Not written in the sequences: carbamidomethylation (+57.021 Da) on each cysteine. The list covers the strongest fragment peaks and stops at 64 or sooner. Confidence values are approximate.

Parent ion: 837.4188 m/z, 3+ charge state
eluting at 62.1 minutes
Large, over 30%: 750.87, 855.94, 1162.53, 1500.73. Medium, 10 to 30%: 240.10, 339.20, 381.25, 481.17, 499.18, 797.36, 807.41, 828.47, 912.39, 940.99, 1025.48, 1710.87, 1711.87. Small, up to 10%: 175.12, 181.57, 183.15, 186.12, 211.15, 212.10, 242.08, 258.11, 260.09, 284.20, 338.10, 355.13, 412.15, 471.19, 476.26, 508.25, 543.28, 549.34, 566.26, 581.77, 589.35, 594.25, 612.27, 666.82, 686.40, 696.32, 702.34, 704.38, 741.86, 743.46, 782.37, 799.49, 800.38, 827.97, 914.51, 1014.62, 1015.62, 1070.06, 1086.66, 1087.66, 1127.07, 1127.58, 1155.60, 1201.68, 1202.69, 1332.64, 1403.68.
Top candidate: EQDGSLK[Acetyl]PLPAK[Acetyl]HIDTGMGFER
Conf.: fairly high
Modifications: acetylation on K7 and acetylation on K12; Elemental formula: C109H172N30O36S; Calculated mass: 2509.2271 Da; Precursor mass error: +3.0 ppm; Explained intensity: 81%; Source protein: Alanine--tRNA ligase, mitochondrial (ALA1, P40825); Protein's organism: Saccharomyces cerevisiae; Measured neutral mass: 2509.235 Da; Order not shown by the fragments: E1-Q2, D3-L6, G17-M18, G19-E21
Fragment annotation:
- y1, 175.12
- y4, 508.25
- y6, 696.32
- y7, 797.36
- y8, 912.39
- y9, 1025.48
- y10, 1162.53
- y10²⁺, 581.77
- y11, 1332.64
- y11²⁺, 666.82
- y12, 1403.68
- y12²⁺, 702.34
- y13, 1500.73
- y13²⁺, 750.87
- y14²⁺, 807.41
- y15, 1710.87
- y15²⁺, 855.94
- y16²⁺, 940.99
- y20²⁺, 1127.07
- b2, 258.11
- b7, 800.38
- y13-H2O²⁺, 741.86
- b2-H2O, 240.10
- b3-H2O, 355.13
- b4-H2O, 412.15
- b5-H2O, 499.18
- b6-H2O, 612.27
- b7-H2O, 782.37
- int PL-CO, 183.15
- int PL, 211.15
- int DGS-H2O, 242.08
- int DGS, 260.09
- int LK[Acetyl], 284.20
- int PAK[Acetyl], 339.20
- int LK[Acetyl]P, 381.25
- int PAK[Acetyl]H, 476.26
- int PLPAK[Acetyl], 549.34
- int PAK[Acetyl]HI, 589.35
- int PLPAK[Acetyl]H, 686.40
- int PAK[Acetyl]HID, 704.38
- y20²⁺ isotope, 1127.58
- y15 isotope, 1711.87

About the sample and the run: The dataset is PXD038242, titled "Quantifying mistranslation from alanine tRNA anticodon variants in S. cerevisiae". Sample source (organism): Saccharomyces cerevisiae. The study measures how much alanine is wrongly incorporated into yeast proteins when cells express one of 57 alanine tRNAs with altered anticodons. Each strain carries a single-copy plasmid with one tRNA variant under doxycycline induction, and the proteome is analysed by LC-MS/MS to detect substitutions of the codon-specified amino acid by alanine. The sample: material: cells; medium: medium lacking leucine and uracil. The proteins were cleaved with trypsin. Mass spectrometer: Orbitrap Eclipse. Fragmentation method: HCD.